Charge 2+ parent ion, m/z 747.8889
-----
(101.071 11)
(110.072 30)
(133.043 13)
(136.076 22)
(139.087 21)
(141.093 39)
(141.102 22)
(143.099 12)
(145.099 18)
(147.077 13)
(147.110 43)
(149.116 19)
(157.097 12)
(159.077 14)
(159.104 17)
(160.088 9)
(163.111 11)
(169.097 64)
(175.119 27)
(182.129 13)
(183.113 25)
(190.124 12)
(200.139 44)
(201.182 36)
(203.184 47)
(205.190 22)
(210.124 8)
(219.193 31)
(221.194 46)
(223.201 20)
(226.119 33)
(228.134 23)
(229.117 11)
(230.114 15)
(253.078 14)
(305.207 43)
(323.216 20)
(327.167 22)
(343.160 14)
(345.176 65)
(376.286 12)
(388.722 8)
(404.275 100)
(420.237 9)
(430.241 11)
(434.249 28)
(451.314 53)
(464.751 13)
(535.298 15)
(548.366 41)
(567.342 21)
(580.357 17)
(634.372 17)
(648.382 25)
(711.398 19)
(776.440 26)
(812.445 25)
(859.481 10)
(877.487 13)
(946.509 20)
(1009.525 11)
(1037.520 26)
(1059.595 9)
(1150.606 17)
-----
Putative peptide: (+304.21)-ETLQTC(+57.02)LPAGT (almost certain)
Precursor error: -4.7 ppm
Cleavages seen: 7 of 10
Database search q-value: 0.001
Precursor neutral mass: 1493.763 Da
Peptide ends: one end was not made by the enzyme
Peak labels: 101.071: immonium Q, 133.043: immonium C(cam), 159.077: y2-H2O, 230.114: y3-H2O, 327.167: y4-H2O, 345.176: y4, 434.249: b1, 535.298: b2, 648.382: b3, 776.440: b4, 859.481: b5-H2O, 877.487: b5, 1009.525: a6, 1037.520: b6, 1150.606: b7

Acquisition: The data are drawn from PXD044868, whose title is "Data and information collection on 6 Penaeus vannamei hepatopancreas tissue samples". Taxonomy: Penaeus vannamei. Experimental condition: material: hepatopancreas; treatment: white spot syndrome virus infection; time: 12 h post infection. Protease used: trypsin. MS/MS acquired on Q Exactive HF.